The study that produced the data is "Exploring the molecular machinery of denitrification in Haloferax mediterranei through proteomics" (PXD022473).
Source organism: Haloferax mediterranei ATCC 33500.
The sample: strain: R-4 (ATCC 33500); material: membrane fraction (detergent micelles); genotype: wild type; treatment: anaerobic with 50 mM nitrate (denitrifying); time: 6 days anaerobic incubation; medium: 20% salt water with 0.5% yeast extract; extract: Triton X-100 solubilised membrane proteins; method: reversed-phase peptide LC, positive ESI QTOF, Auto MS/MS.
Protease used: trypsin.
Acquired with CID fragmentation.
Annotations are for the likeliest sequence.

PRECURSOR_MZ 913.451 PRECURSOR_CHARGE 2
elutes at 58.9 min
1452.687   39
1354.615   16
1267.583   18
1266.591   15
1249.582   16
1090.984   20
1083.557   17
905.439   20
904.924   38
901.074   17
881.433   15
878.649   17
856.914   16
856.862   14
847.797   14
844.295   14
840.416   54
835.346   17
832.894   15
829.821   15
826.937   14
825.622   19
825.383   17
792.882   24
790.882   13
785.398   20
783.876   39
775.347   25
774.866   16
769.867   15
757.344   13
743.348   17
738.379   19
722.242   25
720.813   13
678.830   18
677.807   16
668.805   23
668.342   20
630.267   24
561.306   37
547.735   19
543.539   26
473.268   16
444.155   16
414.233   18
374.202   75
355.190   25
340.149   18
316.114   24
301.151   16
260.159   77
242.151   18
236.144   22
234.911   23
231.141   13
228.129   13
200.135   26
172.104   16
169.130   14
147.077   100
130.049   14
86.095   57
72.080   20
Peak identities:
| m/z | ion |
|---|---|
| 147.077 | y1 |
| 260.159 | y2 |
| 374.202 | y3 |
| 473.268 | y4 |
| 1083.557 | y10 |
| 792.882 | y15++ |
| 856.914 | y16++ |
| 242.151 | b2 |
| 743.348 | b7 |
| 1266.591 | b12 |
| 1452.687 | b14 |
| 783.876 | b15++ |
| 840.416 | b16++ |
| 130.049 | y1-NH3 |
| 1249.582 | b12-NH3 |
| 668.805 | b13-NH3++ |
| 774.866 | b15-H2O++ |
| 775.347 | b15-NH3++ |
| 904.924 | parent-NH3++ |
| 301.151 | internal SVN |
| 414.233 | internal ISVN |
| 72.080 | immonium V |
| 86.095 | immonium L/I |
Putative IDs:
- IQTDADVHGDTISVNLQ (99%)
PTMs: none | Monoisotopic mass: 1824.8854 Da | Matched intensity: 50% | Backbone bonds with an ion: 8 of 16 | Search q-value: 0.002 | Protein: Uncharacterized protein (HFX_5226, I3R9Z8) | Organism: Haloferax mediterranei | Specificity: one end was not made by the enzyme